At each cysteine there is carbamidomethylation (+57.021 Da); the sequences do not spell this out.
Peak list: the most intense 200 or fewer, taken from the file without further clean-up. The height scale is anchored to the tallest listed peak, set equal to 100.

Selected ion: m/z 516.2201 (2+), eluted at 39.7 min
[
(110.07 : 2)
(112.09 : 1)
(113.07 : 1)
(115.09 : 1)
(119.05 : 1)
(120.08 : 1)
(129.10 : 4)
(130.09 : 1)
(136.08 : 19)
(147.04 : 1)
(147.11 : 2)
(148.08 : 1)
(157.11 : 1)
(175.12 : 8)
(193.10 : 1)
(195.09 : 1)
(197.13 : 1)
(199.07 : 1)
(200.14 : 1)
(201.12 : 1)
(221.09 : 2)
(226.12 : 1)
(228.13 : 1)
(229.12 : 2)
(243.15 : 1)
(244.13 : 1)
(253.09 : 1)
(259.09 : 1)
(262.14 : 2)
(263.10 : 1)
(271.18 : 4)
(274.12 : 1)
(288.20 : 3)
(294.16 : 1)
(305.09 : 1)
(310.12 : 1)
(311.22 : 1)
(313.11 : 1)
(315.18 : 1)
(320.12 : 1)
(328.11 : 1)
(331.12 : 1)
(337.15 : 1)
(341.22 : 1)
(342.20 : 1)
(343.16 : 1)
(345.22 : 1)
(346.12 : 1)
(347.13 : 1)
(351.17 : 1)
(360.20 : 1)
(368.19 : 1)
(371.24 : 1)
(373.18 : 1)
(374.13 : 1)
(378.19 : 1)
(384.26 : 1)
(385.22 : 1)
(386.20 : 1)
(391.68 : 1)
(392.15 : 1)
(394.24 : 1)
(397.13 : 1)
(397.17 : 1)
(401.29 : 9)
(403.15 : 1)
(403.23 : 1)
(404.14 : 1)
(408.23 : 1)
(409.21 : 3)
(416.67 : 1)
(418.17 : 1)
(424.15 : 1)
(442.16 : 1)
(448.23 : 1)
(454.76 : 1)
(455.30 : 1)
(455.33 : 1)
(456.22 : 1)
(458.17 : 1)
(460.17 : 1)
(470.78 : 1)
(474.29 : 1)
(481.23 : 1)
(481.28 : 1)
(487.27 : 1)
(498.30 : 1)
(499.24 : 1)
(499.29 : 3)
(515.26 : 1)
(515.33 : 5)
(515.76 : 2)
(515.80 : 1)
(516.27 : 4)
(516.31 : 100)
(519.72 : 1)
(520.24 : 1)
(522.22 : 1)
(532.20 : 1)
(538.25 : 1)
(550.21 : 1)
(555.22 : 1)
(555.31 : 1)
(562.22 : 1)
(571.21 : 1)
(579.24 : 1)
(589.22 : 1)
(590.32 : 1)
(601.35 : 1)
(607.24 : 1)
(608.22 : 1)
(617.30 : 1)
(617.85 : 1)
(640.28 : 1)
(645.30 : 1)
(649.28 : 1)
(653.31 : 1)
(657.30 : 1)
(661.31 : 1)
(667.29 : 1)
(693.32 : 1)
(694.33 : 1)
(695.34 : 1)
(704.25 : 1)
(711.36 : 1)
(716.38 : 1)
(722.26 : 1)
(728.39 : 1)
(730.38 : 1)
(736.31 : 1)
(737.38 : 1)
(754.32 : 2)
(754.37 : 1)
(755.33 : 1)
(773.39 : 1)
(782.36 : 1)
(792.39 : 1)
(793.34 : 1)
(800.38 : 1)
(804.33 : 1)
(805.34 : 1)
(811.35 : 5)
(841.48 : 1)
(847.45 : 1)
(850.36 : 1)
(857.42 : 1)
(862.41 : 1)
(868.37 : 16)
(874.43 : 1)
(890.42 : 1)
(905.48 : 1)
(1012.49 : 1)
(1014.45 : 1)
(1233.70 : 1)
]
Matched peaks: 147.11 (y1 +K), 262.14 (y2 +D), 409.21 (y3 +F), 538.25 (y4 +E), 667.29 (y5 +E), 754.32 (y6 +S), 811.35 (y7 +G), 868.37 (y8 +G), 221.09 (b2 +YG), 129.10 (y1-H2O), 130.09 (y1-NH3), 244.13 (y2-H2O), 520.24 (y4-H2O), 649.28 (y5-H2O), 736.31 (y6-H2O), 793.34 (y7-H2O), 397.17 (y7-H2O²⁺), 850.36 (y8-H2O), 347.13 (b4-H2O), 193.10 (a2), 259.09 (internal-EE), 263.10 (internal-FD), 328.11 (internal-SEE-H2O), 331.12 (internal-GGSE), 346.12 (internal-SEE), 374.13 (internal-EFD-H2O), 392.15 (internal-EFD), 403.15 (internal-GSEE), 120.08 (imm F), 136.08 (imm Y), 755.33 (y6+i)
Potential peptides: {"YGGSEEFDK": "confident"}
Modifications: none
Theoretical neutral mass: 1030.4244 Da
Mass error: +1.3 ppm
Cleavages seen: 8 of 8
Order not fixed by the main ion series: none

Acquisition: Proteolysis was carried out with trypsin. For these measurements the instrument was Orbitrap Exploris 480.